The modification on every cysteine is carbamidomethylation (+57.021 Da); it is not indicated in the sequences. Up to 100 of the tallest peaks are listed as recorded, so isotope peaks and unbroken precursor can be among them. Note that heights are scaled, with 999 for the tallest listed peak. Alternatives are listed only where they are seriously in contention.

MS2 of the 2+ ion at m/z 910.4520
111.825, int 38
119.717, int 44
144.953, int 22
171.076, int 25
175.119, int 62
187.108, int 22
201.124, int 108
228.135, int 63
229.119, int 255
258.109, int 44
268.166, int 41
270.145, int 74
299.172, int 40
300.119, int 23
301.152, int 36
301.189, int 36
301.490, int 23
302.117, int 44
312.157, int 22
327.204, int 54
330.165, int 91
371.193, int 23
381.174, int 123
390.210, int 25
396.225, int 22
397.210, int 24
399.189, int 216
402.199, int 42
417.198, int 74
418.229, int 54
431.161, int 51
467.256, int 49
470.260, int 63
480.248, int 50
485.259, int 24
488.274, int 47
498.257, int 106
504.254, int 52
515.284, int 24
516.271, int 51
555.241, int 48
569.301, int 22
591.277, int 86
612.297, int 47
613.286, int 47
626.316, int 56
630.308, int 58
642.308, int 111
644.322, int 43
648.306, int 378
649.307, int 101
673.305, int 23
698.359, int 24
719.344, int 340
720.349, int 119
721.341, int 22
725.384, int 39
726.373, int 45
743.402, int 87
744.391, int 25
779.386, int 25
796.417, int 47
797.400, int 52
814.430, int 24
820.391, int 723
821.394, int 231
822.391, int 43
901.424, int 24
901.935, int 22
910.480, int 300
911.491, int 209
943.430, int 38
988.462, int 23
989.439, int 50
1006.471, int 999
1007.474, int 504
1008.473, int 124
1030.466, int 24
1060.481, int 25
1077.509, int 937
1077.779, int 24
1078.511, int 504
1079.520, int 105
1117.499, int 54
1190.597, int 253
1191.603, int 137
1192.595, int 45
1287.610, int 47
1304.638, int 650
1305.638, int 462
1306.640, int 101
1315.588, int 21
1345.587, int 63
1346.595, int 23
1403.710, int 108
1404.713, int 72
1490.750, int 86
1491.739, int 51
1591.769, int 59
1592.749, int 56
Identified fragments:
* 1006.471 = y9
* 1077.509 = y10
* 820.391 = y8
* 1304.638 = y12
* 1007.474 = y9 isotope
* 1078.511 = y10 isotope
* 1305.638 = y12 isotope
* 648.306 = y6
* 719.344 = y7
* 229.119 = b2
* 1190.597 = y11
* 821.394 = y8 isotope
* 399.189 = b4-H2O
* 1191.603 = y11 isotope
* 1008.473 = y9 2nd isotope
* 720.349 = y7 isotope
* 1403.710 = y13
* 201.124 = a2
* 498.257 = b5-H2O
* 1079.520 = y10 2nd isotope
* 649.307 = y6 isotope
* 1306.640 = y12 2nd isotope
* 330.165 = b3
* 743.402 = b7
* 591.277 = y5
* 1490.750 = y14
* 417.198 = b4
* 1404.713 = y13 isotope
* 228.135 = internal NL
* 175.119 = y1
* 1591.769 = y15
* 630.308 = b6
* 327.204 = internal VNL
* 504.254 = y4
* 797.400 = b8-NH3
* 516.271 = b5
* 989.439 = y9-NH3
* 488.274 = a5
* 1287.610 = y12-NH3
* 612.297 = b6-H2O
* 796.417 = b8-H2O
* 613.286 = b6-NH3
* 726.373 = b7-NH3
* 822.391 = y8 2nd isotope
* 402.199 = internal TSVN
* 299.172 = internal NLA
* 725.384 = b7-H2O
* 301.152 = internal SVN
* 390.210 = y3
* 1060.481 = y10-NH3
* 814.430 = b8
* 988.462 = y9-H2O
* 187.108 = internal SV
* 312.157 = b3-H2O
ID: VETSVNLAWTAGSNNTR
Confidence in the match: high
Molecular formula: C76H122N24O28
Theoretical neutral mass: 1818.8860 Da
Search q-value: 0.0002
Source protein: Non-selective voltage-gated ion channel VDAC3 (VDAC3, A0A8V0Z4P3)
Species: Gallus gallus
Observed mass: 1818.889 Da
Residues the ladder does not order: V1-E2, N15-T16

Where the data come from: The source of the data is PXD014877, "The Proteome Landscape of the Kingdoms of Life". Sample details: organism: Gallus gallus; fraction: high-pH fraction 7. Proteins were subjected to digestion with trypsin. The spectra come from Q Exactive, and fragmentation was by HCD.